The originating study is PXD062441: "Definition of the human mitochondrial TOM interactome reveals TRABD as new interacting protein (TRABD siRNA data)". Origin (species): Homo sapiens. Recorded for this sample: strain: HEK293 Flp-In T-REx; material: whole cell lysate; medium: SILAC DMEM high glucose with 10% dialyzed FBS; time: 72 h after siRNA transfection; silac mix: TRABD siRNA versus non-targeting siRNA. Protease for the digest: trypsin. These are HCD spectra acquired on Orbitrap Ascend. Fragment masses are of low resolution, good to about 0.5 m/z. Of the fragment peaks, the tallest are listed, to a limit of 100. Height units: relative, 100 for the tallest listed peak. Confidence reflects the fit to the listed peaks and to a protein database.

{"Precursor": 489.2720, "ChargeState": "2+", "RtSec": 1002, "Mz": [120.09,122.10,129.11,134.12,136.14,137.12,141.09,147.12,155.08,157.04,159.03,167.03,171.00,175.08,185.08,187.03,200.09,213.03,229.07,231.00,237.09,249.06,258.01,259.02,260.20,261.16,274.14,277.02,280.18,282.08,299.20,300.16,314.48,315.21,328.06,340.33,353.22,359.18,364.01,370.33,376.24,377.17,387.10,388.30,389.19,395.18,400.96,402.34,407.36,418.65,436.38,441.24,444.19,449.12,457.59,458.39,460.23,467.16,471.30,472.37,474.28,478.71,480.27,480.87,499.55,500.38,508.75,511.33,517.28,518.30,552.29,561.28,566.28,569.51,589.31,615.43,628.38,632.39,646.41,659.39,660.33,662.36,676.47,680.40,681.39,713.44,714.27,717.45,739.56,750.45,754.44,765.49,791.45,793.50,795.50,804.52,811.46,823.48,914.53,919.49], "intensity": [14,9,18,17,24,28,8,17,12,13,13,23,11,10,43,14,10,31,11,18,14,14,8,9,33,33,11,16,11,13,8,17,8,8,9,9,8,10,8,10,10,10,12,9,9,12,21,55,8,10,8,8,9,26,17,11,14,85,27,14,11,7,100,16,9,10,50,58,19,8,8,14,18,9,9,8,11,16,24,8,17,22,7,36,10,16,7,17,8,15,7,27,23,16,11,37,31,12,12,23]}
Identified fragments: 185.08 [y1] | 280.18 [y2-H2O] | 467.16 [b5] | 480.27 [precursor-H2O++] | 511.33 [y4] | 566.28 [b6] | 662.36 [b7-H2O] | 680.40 [b7] | 681.39 [b7 isotope] | 754.44 [y7] | 793.50 [b8] | 811.46 [y8]
Peptide: R(+10.01)GGADVNIR(+10.01) - high, 99%
Mods: a heavy SILAC label on R1 and a heavy SILAC label on R9; Theoretical neutral mass: 976.5317 Da; Intensity explained: 25%; Bonds covered: 6 of 8; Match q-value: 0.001; Source protein: U1 small nuclear ribonucleoprotein 70 kDa (SNRNP70, P08621); Location: 201-209; Protein's organism: Homo sapiens; Measured neutral mass: 976.529 Da; Stretches of unproven order: G3-D5